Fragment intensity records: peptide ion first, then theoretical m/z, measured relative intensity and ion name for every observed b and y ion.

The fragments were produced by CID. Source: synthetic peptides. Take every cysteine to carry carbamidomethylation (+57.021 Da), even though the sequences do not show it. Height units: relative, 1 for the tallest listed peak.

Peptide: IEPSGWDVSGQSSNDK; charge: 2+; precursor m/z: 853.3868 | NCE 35
1592.682 0.01 y15
1559.661 0.06 b15
1463.640 0.56 y14
1444.634 0.02 b14
1366.587 0.07 y13
1330.591 0.03 b13
1279.555 0.26 y12
1243.559 0.07 b12
1222.533 0.18 y11
1156.527 0.18 b11
1036.454 0.68 y10
1028.468 0.04 b10
971.447 0.14 b9
921.427 0.49 y9
884.415 0.32 b8
822.359 1.00 y8
785.346 0.13 b7
735.327 0.43 y7
683.797 0.07 y13^2+
678.305 0.06 y6
670.320 0.27 b6
611.770 0.02 y11^2+
550.247 0.31 y5
518.731 0.01 y10^2+
484.240 0.05 b5
463.215 0.09 y4
427.219 0.03 b4
376.183 0.05 y3
340.187 0.01 b3
262.140 0.01 y2
243.134 0.03 b2

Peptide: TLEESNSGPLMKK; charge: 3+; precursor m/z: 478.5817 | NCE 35
1159.530 0.01 b11
1090.556 0.01 y10
1028.490 0.01 b10
961.514 0.01 y9
915.405 0.01 b9
874.482 0.01 y8
818.353 0.01 b8
761.331 0.01 b7
760.439 0.01 y7
674.299 0.01 b6
673.407 0.01 y6
666.845 0.06 y12^2+
644.316 0.01 b12^2+
616.385 0.04 y5
610.303 1.00 y11^2+
545.782 0.08 y10^2+
519.332 0.01 y4
481.260 0.01 y9^2+
473.224 0.01 b4
437.744 0.01 y8^2+
406.248 0.01 y3
380.723 0.01 y7^2+
344.182 0.01 b3
337.207 0.01 y6^2+
308.696 0.01 y5^2+
275.208 0.01 y2
260.170 0.01 y4^2+
215.139 0.12 b2
147.113 0.01 y1
138.108 0.01 y2^2+

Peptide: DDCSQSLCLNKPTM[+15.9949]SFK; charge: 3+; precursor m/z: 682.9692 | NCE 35
1418.604 0.01 b12
1354.686 0.01 y11
1321.551 0.01 b11
1241.602 0.01 y10
1193.456 0.01 b10
1081.571 0.01 y9
1079.413 0.02 b9
968.487 0.02 y8
966.437 0.03 y16^2+
966.329 0.03 b8
950.897 0.09 b16^2+
908.923 0.59 y15^2+
877.363 0.05 b15^2+
854.444 0.13 y7
833.847 0.03 b14^2+
828.908 1.00 y14^2+
806.299 0.08 b7
785.392 0.41 y13^2+
760.329 0.04 b13^2+
726.349 0.15 y6
721.363 0.56 y12^2+
709.806 0.04 b12^2+
693.214 0.04 b6
677.846 0.01 y11^2+
661.279 0.17 b11^2+
629.296 0.09 y5
621.305 0.33 y10^2+
606.182 0.52 b5
541.289 0.11 y9^2+
528.249 0.03 y4
484.747 0.07 y8^2+
478.124 0.06 b4
427.726 0.05 y7^2+
391.092 0.13 b3
381.213 0.02 y3
315.152 0.01 y5^2+
294.181 0.04 y2
231.061 0.05 b2

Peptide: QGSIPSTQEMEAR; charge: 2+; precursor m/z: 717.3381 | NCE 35
1305.610 0.01 y12
1259.557 0.01 b12
1248.589 0.02 y11
1188.520 0.02 b11
1161.557 0.03 y10
1059.478 0.01 b10
1048.473 1.00 y9
951.420 0.04 y8
928.437 0.01 b9
864.388 0.03 y7
799.394 0.01 b8
763.340 0.04 y6
671.336 0.01 b7
653.309 0.01 y12^2+
635.282 0.05 y5
624.798 0.01 y11^2+
581.282 0.04 y10^2+
570.288 0.01 b6
524.740 0.51 y9^2+
506.239 0.05 y4
483.256 0.01 b5
476.214 0.01 y8^2+
386.203 0.08 b4
382.174 0.01 y6^2+
375.199 0.02 y3
273.119 0.03 b3
246.156 0.02 y2

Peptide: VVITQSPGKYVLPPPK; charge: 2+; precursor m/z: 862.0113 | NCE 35
1576.910 0.02 b15
1524.878 0.01 y14
1479.857 0.01 b14
1411.794 0.11 y13
1382.804 0.12 b13
1310.747 0.10 y12
1285.751 0.74 b12
1182.688 0.50 y11
1172.667 0.08 b11
1095.656 0.65 y10
1073.599 0.04 b10
998.603 0.06 y9
941.582 0.06 y8
910.536 0.02 b9
813.487 0.11 y7
812.477 0.15 y15^2+
788.958 0.05 b15^2+
782.441 0.01 b8
762.943 0.38 y14^2+
740.432 0.02 b14^2+
725.419 0.03 b7
706.401 0.42 y13^2+
691.906 0.03 b13^2+
655.877 0.04 y12^2+
650.424 0.03 y6
643.379 0.05 b12^2+
628.366 0.08 b6
551.355 0.07 y5
548.332 0.04 y10^2+
541.334 0.02 b5
471.295 0.02 y8^2+
455.771 0.01 b9^2+
438.271 1.00 y4
413.276 0.04 b4
341.218 0.35 y3
312.228 0.03 b3
244.166 0.03 y2